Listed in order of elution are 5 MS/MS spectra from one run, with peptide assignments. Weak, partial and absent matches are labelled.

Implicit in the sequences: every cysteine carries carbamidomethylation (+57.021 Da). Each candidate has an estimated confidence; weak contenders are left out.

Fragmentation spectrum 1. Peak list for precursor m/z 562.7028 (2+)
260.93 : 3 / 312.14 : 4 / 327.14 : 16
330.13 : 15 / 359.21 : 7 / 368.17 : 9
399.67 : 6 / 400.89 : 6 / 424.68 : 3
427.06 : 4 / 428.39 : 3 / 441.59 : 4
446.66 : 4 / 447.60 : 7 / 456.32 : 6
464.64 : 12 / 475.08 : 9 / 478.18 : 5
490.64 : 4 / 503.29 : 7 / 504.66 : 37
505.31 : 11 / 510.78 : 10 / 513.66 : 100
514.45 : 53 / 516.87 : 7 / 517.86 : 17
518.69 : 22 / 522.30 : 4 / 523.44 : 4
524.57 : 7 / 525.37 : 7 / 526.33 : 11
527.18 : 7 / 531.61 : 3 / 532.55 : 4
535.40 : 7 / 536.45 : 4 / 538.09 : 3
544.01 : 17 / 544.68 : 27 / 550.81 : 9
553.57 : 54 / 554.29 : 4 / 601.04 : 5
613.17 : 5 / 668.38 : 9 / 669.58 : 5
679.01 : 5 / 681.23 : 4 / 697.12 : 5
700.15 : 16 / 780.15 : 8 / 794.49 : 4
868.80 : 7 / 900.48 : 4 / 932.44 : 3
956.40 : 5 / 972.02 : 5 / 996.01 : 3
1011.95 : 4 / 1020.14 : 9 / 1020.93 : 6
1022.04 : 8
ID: SGS[Phospho]ISSS[Phospho]PSR (prob. 70%); else S[Phospho]GSISSS[Phospho]PSR (prob. 10%); else SGS[Phospho]ISS[Phospho]SPSR (prob. 10%); else SGSIS[Phospho]SS[Phospho]PSR (prob. 5%)
Positional isomers that this scan does not fully resolve.
Protein: Delta(14)-sterol reductase LBR (Lbr, Q3U9G9)
Location: 65-74
Protein's organism: Mus musculus
Matched peaks, assuming the first:
260.93 : 3 [unknown] / 312.14 : 4 [b3] / 327.14 : 16 [b4-H3PO4]
330.13 : 15 [unknown] / 359.21 : 7 [y3] / 368.17 : 9 [unknown]
399.67 : 6 [unknown] / 400.89 : 6 [unknown] / 424.68 : 3 [unknown]
427.06 : 4 [unknown] / 428.39 : 3 [y4-H3PO4] / 441.59 : 4 [unknown]
446.66 : 4 [unknown] / 447.60 : 7 [unknown] / 456.32 : 6 [unknown]
464.64 : 12 [unknown] / 475.08 : 9 [unknown] / 478.18 : 5 [unknown]
490.64 : 4 [unknown] / 503.29 : 7 [unknown] / 504.66 : 37 [unknown]
505.31 : 11 [unknown] / 510.78 : 10 [unknown] / 513.66 : 100 [parent-H3PO4(2+)]
514.45 : 53 [unknown] / 516.87 : 7 [unknown] / 517.86 : 17 [unknown]
518.69 : 22 [unknown] / 522.30 : 4 [unknown] / 523.44 : 4 [unknown]
524.57 : 7 [unknown] / 525.37 : 7 [unknown] / 526.33 : 11 [y4]
527.18 : 7 [unknown] / 531.61 : 3 [unknown] / 532.55 : 4 [unknown]
535.40 : 7 [unknown] / 536.45 : 4 [unknown] / 538.09 : 3 [unknown]
544.01 : 17 [unknown] / 544.68 : 27 [unknown] / 550.81 : 9 [unknown]
553.57 : 54 [parent-H2O(2+)] / 554.29 : 4 [unknown] / 601.04 : 5 [unknown]
613.17 : 5 [y5] / 668.38 : 9 [b7-H3PO4] / 669.58 : 5 [unknown]
679.01 : 5 [unknown] / 681.23 : 4 [unknown] / 697.12 : 5 [unknown]
700.15 : 16 [y6] / 780.15 : 8 [unknown] / 794.49 : 4 [unknown]
868.80 : 7 [unknown] / 900.48 : 4 [unknown] / 932.44 : 3 [unknown]
956.40 : 5 [unknown] / 972.02 : 5 [unknown] / 996.01 : 3 [unknown]
1011.95 : 4 [unknown] / 1020.14 : 9 [unknown] / 1020.93 : 6 [unknown]
1022.04 : 8 [unknown]

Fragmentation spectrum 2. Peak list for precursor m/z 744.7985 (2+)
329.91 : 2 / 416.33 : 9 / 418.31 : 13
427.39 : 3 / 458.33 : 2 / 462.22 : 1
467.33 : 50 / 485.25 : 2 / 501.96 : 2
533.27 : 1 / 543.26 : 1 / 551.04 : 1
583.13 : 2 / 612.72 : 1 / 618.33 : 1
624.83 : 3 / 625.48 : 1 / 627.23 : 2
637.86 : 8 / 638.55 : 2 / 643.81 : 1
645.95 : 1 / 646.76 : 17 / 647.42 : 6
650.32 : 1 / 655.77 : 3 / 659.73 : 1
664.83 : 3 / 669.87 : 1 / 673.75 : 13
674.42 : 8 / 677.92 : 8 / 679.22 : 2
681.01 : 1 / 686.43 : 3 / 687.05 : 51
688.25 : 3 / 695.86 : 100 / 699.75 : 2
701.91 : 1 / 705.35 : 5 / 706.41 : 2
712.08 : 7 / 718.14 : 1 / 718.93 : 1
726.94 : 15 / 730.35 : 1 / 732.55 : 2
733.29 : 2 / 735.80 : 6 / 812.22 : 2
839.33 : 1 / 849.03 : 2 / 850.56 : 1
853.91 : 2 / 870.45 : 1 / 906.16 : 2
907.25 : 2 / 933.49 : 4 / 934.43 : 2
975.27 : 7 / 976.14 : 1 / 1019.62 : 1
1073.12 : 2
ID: [Acetyl]-ASSTS[Phospho]PPRS[Phospho]PSGR (prob. 85%); else [Acetyl]-AS[Phospho]STSPPRS[Phospho]PSGR (prob. 5%)
Positional isomers that this scan does not fully resolve.
PTMs: acetylation on the N-terminus, phosphorylation on S5 and phosphorylation on S9
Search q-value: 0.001
Protein: Ubiquitin carboxyl-terminal hydrolase 7 (Usp7, E9PXY8)
Location: 2-14
Protein's organism: Mus musculus
Matched peaks, assuming the first:
329.91 : 2 [unknown] / 416.33 : 9 [y4] / 418.31 : 13 [y8-H3PO4(2+)]
427.39 : 3 [unknown] / 458.33 : 2 [b5-H3PO4] / 462.22 : 1 [unknown]
467.33 : 50 [y8(2+)] / 485.25 : 2 [unknown] / 501.96 : 2 [unknown]
533.27 : 1 [unknown] / 543.26 : 1 [unknown] / 551.04 : 1 [unknown]
583.13 : 2 [y5] / 612.72 : 1 [unknown] / 618.33 : 1 [unknown]
624.83 : 3 [unknown] / 625.48 : 1 [unknown] / 627.23 : 2 [unknown]
637.86 : 8 [unknown] / 638.55 : 2 [unknown] / 643.81 : 1 [unknown]
645.95 : 1 [unknown] / 646.76 : 17 [unknown] / 647.42 : 6 [unknown]
650.32 : 1 [unknown] / 655.77 : 3 [unknown] / 659.73 : 1 [unknown]
664.83 : 3 [unknown] / 669.87 : 1 [unknown] / 673.75 : 13 [unknown]
674.42 : 8 [unknown] / 677.92 : 8 [unknown] / 679.22 : 2 [unknown]
681.01 : 1 [unknown] / 686.43 : 3 [unknown] / 687.05 : 51 [unknown]
688.25 : 3 [unknown] / 695.86 : 100 [parent-H3PO4(2+)] / 699.75 : 2 [unknown]
701.91 : 1 [unknown] / 705.35 : 5 [unknown] / 706.41 : 2 [unknown]
712.08 : 7 [unknown] / 718.14 : 1 [unknown] / 718.93 : 1 [unknown]
726.94 : 15 [unknown] / 730.35 : 1 [unknown] / 732.55 : 2 [unknown]
733.29 : 2 [unknown] / 735.80 : 6 [parent-H2O(2+)] / 812.22 : 2 [unknown]
839.33 : 1 [unknown] / 849.03 : 2 [unknown] / 850.56 : 1 [unknown]
853.91 : 2 [unknown] / 870.45 : 1 [unknown] / 906.16 : 2 [unknown]
907.25 : 2 [unknown] / 933.49 : 4 [y8] / 934.43 : 2 [y8 M+1]
975.27 : 7 [b9-H3PO4] / 976.14 : 1 [b9-H3PO4 M+1] / 1019.62 : 1 [unknown]
1073.12 : 2 [unknown]

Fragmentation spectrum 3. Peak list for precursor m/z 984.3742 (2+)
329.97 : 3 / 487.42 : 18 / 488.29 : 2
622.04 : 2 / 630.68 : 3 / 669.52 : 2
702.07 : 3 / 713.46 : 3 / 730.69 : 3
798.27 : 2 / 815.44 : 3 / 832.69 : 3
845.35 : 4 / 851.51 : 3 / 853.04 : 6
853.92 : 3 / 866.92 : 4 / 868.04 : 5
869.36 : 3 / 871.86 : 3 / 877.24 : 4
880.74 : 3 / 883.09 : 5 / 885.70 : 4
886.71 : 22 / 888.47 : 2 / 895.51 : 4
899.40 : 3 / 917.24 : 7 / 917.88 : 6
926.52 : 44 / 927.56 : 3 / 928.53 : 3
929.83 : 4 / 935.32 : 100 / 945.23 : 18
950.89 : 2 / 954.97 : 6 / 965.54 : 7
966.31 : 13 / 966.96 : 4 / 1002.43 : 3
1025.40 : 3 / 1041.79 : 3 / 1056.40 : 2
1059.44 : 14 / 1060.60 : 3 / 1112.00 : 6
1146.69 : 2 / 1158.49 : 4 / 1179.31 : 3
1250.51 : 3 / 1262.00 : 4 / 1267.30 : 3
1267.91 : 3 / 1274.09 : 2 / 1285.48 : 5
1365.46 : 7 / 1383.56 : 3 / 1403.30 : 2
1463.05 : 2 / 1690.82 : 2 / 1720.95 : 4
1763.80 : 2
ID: GGGS[Phospho]CSGS[Phospho]VGGGGSGSLPSQR (prob. 65%); else GGGSCS[Phospho]GS[Phospho]VGGGGSGSLPSQR (prob. 15%); else GGGS[Phospho]CS[Phospho]GSVGGGGSGSLPSQR (prob. 5%)
Positional isomers that this scan does not fully resolve.
Protein: Protein CASC3 (Casc3, Q8K3W3)
Location: 31-51
Protein's organism: Mus musculus
Matched peaks, assuming the first:
329.97 : 3 [unknown] / 487.42 : 18 [y4] / 488.29 : 2 [unknown]
622.04 : 2 [unknown] / 630.68 : 3 [unknown] / 669.52 : 2 [unknown]
702.07 : 3 [unknown] / 713.46 : 3 [unknown] / 730.69 : 3 [unknown]
798.27 : 2 [unknown] / 815.44 : 3 [y17(2+)] / 832.69 : 3 [unknown]
845.35 : 4 [unknown] / 851.51 : 3 [unknown] / 853.04 : 6 [unknown]
853.92 : 3 [unknown] / 866.92 : 4 [unknown] / 868.04 : 5 [unknown]
869.36 : 3 [unknown] / 871.86 : 3 [unknown] / 877.24 : 4 [unknown]
880.74 : 3 [unknown] / 883.09 : 5 [unknown] / 885.70 : 4 [unknown]
886.71 : 22 [unknown] / 888.47 : 2 [y9] / 895.51 : 4 [unknown]
899.40 : 3 [unknown] / 917.24 : 7 [unknown] / 917.88 : 6 [unknown]
926.52 : 44 [unknown] / 927.56 : 3 [unknown] / 928.53 : 3 [y10-NH3]
929.83 : 4 [unknown] / 935.32 : 100 [parent-H3PO4(2+)] / 945.23 : 18 [y10]
950.89 : 2 [unknown] / 954.97 : 6 [unknown] / 965.54 : 7 [unknown]
966.31 : 13 [b10] / 966.96 : 4 [unknown] / 1002.43 : 3 [y11]
1025.40 : 3 [unknown] / 1041.79 : 3 [unknown] / 1056.40 : 2 [unknown]
1059.44 : 14 [y12] / 1060.60 : 3 [y12 M+1] / 1112.00 : 6 [unknown]
1146.69 : 2 [unknown] / 1158.49 : 4 [y13] / 1179.31 : 3 [unknown]
1250.51 : 3 [unknown] / 1262.00 : 4 [unknown] / 1267.30 : 3 [unknown]
1267.91 : 3 [unknown] / 1274.09 : 2 [unknown] / 1285.48 : 5 [unknown]
1365.46 : 7 [unknown] / 1383.56 : 3 [b17-H3PO4] / 1403.30 : 2 [unknown]
1463.05 : 2 [unknown] / 1690.82 : 2 [unknown] / 1720.95 : 4 [unknown]
1763.80 : 2 [unknown]

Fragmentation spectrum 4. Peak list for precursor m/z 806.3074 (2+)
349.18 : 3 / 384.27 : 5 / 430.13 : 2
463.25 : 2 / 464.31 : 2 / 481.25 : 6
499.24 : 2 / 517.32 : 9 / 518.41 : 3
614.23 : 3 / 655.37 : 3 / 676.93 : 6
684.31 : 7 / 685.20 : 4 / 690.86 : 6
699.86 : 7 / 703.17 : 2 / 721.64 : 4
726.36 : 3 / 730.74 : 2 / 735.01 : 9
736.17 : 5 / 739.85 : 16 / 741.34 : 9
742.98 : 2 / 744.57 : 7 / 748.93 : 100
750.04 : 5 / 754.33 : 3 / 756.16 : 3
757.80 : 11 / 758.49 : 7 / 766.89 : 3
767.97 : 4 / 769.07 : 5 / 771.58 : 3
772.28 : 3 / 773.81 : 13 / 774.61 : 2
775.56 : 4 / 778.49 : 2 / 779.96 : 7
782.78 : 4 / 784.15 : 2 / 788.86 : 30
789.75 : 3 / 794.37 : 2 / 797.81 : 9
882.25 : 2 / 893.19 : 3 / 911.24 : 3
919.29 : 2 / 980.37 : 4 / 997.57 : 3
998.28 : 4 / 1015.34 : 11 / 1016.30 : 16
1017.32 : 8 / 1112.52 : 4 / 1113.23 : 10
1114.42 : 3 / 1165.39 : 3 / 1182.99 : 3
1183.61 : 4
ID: SGPTSS[Phospho]PFSS[Phospho]PASSR (prob. 65%); else S[Phospho]GPTSSPFSS[Phospho]PASSR (prob. 10%); else SGPTS[Phospho]SPFSS[Phospho]PASSR (prob. 5%); else SGPT[Phospho]SSPFSS[Phospho]PASSR (prob. 5%)
Positional isomers that this scan does not fully resolve.
Matched peaks, assuming the first:
349.18 : 3 [y3] / 384.27 : 5 [unknown] / 430.13 : 2 [b5]
463.25 : 2 [unknown] / 464.31 : 2 [unknown] / 481.25 : 6 [unknown]
499.24 : 2 [unknown] / 517.32 : 9 [y5] / 518.41 : 3 [y5 M+1]
614.23 : 3 [unknown] / 655.37 : 3 [unknown] / 676.93 : 6 [unknown]
684.31 : 7 [y6] / 685.20 : 4 [y6 M+1] / 690.86 : 6 [unknown]
699.86 : 7 [unknown] / 703.17 : 2 [unknown] / 721.64 : 4 [unknown]
726.36 : 3 [unknown] / 730.74 : 2 [unknown] / 735.01 : 9 [unknown]
736.17 : 5 [unknown] / 739.85 : 16 [unknown] / 741.34 : 9 [unknown]
742.98 : 2 [unknown] / 744.57 : 7 [unknown] / 748.93 : 100 [unknown]
750.04 : 5 [unknown] / 754.33 : 3 [unknown] / 756.16 : 3 [unknown]
757.80 : 11 [parent-H3PO4(2+)] / 758.49 : 7 [unknown] / 766.89 : 3 [unknown]
767.97 : 4 [unknown] / 769.07 : 5 [unknown] / 771.58 : 3 [unknown]
772.28 : 3 [unknown] / 773.81 : 13 [unknown] / 774.61 : 2 [unknown]
775.56 : 4 [unknown] / 778.49 : 2 [unknown] / 779.96 : 7 [unknown]
782.78 : 4 [unknown] / 784.15 : 2 [unknown] / 788.86 : 30 [unknown]
789.75 : 3 [unknown] / 794.37 : 2 [unknown] / 797.81 : 9 [unknown]
882.25 : 2 [unknown] / 893.19 : 3 [unknown] / 911.24 : 3 [unknown]
919.29 : 2 [unknown] / 980.37 : 4 [unknown] / 997.57 : 3 [unknown]
998.28 : 4 [unknown] / 1015.34 : 11 [y9] / 1016.30 : 16 [unknown]
1017.32 : 8 [unknown] / 1112.52 : 4 [unknown] / 1113.23 : 10 [unknown]
1114.42 : 3 [unknown] / 1165.39 : 3 [unknown] / 1182.99 : 3 [unknown]
1183.61 : 4 [unknown]

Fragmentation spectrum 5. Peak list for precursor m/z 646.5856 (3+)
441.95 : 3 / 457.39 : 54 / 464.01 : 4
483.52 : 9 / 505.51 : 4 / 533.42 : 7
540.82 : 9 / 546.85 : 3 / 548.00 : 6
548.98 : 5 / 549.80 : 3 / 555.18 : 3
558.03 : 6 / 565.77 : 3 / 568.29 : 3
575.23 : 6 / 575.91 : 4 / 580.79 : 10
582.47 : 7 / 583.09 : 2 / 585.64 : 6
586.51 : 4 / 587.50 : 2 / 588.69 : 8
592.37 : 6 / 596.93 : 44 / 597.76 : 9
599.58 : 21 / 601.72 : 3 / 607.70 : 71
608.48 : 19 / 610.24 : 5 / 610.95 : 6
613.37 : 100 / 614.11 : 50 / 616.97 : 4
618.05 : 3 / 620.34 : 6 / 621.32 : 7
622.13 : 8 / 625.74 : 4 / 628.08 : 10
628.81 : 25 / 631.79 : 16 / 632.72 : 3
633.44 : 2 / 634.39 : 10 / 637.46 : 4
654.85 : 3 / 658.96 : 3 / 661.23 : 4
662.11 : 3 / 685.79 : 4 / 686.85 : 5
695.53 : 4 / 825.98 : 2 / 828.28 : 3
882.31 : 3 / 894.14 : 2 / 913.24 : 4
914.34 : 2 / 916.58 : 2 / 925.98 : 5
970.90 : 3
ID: no peptide assigned

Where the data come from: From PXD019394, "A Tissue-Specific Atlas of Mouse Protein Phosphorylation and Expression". Source organism: Mus musculus. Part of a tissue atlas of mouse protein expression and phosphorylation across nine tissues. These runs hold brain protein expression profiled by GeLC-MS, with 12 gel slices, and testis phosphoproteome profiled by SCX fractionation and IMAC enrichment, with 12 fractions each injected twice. The sample: run type: fraction series; material: testis; extract: phosphopeptides, SCX-IMAC enrichment; fraction: 2. Proteins were proteolysed with trypsin. Measured on LTQ Orbitrap (CID). Fragments were measured at unit resolution, so match them within 0.5 m/z.